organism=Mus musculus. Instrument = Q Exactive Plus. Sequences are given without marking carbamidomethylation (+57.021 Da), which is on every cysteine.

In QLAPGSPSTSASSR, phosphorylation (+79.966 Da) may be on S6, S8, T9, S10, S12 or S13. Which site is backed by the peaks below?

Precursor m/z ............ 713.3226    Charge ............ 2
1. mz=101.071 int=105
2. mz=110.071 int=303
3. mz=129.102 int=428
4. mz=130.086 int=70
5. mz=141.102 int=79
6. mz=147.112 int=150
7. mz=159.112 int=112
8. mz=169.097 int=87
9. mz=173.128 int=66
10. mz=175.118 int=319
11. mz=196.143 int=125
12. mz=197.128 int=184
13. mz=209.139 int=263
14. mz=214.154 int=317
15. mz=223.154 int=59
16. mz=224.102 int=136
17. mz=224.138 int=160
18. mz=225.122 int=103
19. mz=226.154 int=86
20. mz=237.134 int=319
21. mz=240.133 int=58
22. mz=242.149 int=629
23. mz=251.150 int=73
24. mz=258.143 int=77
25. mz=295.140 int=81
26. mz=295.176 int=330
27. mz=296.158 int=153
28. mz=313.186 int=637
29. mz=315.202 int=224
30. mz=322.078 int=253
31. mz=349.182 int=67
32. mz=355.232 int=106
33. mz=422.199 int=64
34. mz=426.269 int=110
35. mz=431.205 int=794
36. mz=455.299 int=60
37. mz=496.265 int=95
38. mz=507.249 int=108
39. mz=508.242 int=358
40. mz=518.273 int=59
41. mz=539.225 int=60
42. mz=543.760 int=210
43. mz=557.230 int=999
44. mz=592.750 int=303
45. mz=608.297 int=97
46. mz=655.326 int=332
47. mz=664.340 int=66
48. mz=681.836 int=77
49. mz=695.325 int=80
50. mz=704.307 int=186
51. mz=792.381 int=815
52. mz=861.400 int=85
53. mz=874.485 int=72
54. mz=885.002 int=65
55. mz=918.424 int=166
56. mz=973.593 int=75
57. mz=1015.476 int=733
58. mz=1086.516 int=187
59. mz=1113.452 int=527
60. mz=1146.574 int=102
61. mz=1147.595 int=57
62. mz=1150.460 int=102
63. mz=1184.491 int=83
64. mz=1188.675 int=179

Modification at S6 explains y7+ at 695.325 and y8+ at 792.381; modification at S8 does not. Fits S6, not T9: y6+ at 608.297, y7+ at 695.325 and y8+ at 792.381. Evidence: y5+ at 507.249, y6+ at 608.297 and y8+ at 792.381. Fits S6. Does not fit S10. The residue carrying it is S6: QLAPGS(+79.97)PSTSASSR.

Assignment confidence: firm
Ions assigned: 101.07 a1+, 141.10 AP-CO internal, 169.10 AP internal, 175.12 y1+, 214.15 a2+, 224.14 b2-H2O+, 225.12 b2-NH3+, 242.15 b2+, 295.18 b3-H2O+, 296.16 b3-NH3+, 313.19 b3+, 322.08 PGS(+79.97) internal, 349.18 y3+, 431.21 y9-H3PO4++, 507.25 y5+, 508.24 y11-H3PO4++, 543.76 y12-H3PO4++, 557.23 y11++, 592.75 y12++, 608.30 y6+, 695.33 y7+, 704.31 p-H2O++, 792.38 y8+, 861.40 y9-H3PO4+, 918.42 y10-H3PO4+, 1015.48 y11-H3PO4+, 1086.52 y12-H3PO4+, 1113.45 y11+, 1184.49 y12+